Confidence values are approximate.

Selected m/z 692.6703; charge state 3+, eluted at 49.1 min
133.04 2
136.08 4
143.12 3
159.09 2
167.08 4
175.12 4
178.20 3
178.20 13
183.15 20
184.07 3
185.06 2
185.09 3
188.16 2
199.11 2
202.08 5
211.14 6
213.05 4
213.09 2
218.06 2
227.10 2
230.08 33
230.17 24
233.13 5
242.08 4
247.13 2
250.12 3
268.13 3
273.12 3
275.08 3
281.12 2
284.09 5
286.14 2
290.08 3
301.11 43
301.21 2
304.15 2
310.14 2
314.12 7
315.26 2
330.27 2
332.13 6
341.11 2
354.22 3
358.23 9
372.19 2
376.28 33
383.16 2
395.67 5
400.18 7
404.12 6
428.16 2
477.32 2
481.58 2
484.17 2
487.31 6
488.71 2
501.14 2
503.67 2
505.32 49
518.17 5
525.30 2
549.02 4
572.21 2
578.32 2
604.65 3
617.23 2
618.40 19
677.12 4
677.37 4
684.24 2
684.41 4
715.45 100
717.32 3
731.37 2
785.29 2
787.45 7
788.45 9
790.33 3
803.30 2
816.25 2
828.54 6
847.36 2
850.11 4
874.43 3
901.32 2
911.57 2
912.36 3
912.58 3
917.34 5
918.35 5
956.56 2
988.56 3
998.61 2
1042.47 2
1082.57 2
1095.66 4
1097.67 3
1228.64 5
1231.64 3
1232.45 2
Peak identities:
y(1)	376.28
y(2)	505.32
y(3)	618.40
y(4)	715.45
y(4)++	358.23
y(5)	828.54
b(2)	230.08
b(3)	301.11
b(4)	400.18
b(8)	803.30
b(9)	917.34
y(2)-H2O	487.31
y(6)-CH4SO	911.57
y(7)-CH4SO	998.61
y(8)-CH4SO	1095.66
b(2)-NH3	213.05
b(3)-NH3	284.09
b(4)-NH3	383.16
b(8)-H2O	785.29
a(2)	202.08
a(3)	273.12
a(4)	372.19
internal PS-H2O	167.08
internal IP-CO	183.15
internal PS	185.09
internal IP	211.14
internal GC(cam)	218.06
internal GGC(cam)	275.08
internal DAV	286.14
internal C(cam)E	290.08
internal PSM(ox)-H2O	314.12
internal PSM(ox)	332.13
internal C(cam)EN	404.12
imm C(cam)	133.04
intact tag	230.17
y(6)-CH4SO isotope	912.58
b(9) isotope	918.35
Call: NDAVGGC(cam)ENPSM(ox)IPIEK(tmt) (0.95)
PTMs: carbamidomethylation on C7, oxidation on M12 and a TMT 6/10/11-plex tag on K17 | Precursor error: +1.2 ppm | Matched intensity: 70% | Bond coverage: 10 of 16 | Taxon: Mus musculus | Neutral mass: 2074.989 Da

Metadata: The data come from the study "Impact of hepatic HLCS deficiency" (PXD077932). Biological source: Mus musculus. Sample details: run type: fraction series; material: liver; genotype: Hlcs floxed; time: 24 h fasted; tmt mix: eGFP-injected control and iCre-injected Hlcs liver knockout; fraction: 8. Proteolytic enzyme: trypsin. Data were collected with HCD fragmentation on Orbitrap Fusion Lumos.